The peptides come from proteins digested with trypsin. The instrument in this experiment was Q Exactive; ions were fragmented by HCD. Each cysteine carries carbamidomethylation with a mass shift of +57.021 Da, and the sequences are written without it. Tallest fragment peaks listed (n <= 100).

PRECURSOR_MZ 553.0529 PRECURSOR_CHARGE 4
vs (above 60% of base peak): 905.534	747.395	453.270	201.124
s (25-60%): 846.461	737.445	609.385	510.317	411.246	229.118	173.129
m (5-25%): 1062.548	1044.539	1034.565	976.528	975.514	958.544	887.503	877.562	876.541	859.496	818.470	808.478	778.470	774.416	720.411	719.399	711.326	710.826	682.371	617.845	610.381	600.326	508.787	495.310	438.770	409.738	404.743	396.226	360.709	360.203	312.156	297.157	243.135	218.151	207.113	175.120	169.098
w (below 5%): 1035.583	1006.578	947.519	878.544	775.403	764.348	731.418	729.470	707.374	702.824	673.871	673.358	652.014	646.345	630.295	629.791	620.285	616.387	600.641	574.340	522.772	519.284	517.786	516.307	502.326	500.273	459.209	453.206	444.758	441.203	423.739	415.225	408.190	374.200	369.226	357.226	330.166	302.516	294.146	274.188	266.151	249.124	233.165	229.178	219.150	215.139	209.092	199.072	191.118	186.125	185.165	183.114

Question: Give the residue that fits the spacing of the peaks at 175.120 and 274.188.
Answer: Between the peaks lies a gap of 99.068, matching valine (V), for which the residue mass is 99.068.

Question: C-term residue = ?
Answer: Residue: arginine (R).

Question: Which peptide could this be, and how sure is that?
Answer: TVRWGFVESLEPAQVVHVR (99%)

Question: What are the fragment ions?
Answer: 169.098 internal-PA, 173.129 a2, 175.120 y1, 183.114 b2-H2O, 201.124 b2, 215.139 internal-LE-CO, 229.118 internal-VE, 243.135 internal-LE, 274.188 y2, 297.157 internal-PAQ, 302.516 y8+++, 312.156 internal-ESL-H2O, 330.166 internal-ESL, 357.226 b3, 360.709 y6-NH3++, 369.226 y6++, 374.200 b6++, 396.226 y7-NH3++, 404.743 y7++, 411.246 y3, 415.225 b7-NH3++, 423.739 b7++, 444.758 y8-NH3++, 453.270 y8++, 459.209 internal-ESLE, 508.787 y9-H2O++, 510.317 y4, 517.786 y9++, 522.772 b9-H2O++, 574.340 y10++, 600.326 b5, 609.385 y5, 617.845 y11++, 673.358 y12-H2O++, 682.371 y12++, 719.399 a6, 720.411 y6-NH3, 737.445 y6, 747.395 b6, 808.478 y7, 818.470 a7, 846.461 b7, 905.534 y8, 975.514 b8, 1034.565 y9, 1044.539 b9-H2O, 1062.548 b9

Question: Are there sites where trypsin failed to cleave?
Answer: Total missed: 1 (after R3).